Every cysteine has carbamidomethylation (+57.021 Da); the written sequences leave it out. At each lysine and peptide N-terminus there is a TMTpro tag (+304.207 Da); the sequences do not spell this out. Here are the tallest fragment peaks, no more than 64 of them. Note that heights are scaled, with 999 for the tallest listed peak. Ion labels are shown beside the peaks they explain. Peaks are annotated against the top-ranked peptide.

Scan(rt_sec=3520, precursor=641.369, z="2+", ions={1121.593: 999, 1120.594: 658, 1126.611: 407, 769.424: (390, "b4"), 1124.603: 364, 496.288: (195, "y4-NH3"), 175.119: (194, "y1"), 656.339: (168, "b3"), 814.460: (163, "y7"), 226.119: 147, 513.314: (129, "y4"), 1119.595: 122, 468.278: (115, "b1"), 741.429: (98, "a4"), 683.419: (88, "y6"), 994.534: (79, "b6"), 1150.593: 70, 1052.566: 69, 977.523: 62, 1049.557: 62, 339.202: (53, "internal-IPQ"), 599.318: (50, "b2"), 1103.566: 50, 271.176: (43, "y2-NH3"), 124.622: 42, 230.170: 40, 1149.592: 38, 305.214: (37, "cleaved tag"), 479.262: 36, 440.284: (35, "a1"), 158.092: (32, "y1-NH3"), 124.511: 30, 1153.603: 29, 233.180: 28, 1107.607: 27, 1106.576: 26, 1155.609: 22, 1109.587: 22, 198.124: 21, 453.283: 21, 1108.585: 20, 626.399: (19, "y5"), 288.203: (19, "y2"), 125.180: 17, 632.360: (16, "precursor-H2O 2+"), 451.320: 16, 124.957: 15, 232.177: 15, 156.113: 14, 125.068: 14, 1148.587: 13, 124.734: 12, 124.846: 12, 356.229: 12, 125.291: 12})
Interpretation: YMGIPQIR
Chance of being right: 99%
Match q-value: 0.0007
Protein's organism: Mus musculus
Precursor neutral mass: 1280.723 Da

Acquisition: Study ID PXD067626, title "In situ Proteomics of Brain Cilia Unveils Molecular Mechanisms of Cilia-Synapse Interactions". The biological source of the sample is Mus musculus. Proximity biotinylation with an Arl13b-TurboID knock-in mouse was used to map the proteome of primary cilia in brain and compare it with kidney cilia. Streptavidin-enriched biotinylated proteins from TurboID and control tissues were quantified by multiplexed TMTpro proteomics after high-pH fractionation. Sample details: extract: streptavidin-enriched biotinylated proteins; fraction: fraction 10. Digestion protease: trypsin. How were the ions fragmented? By HCD.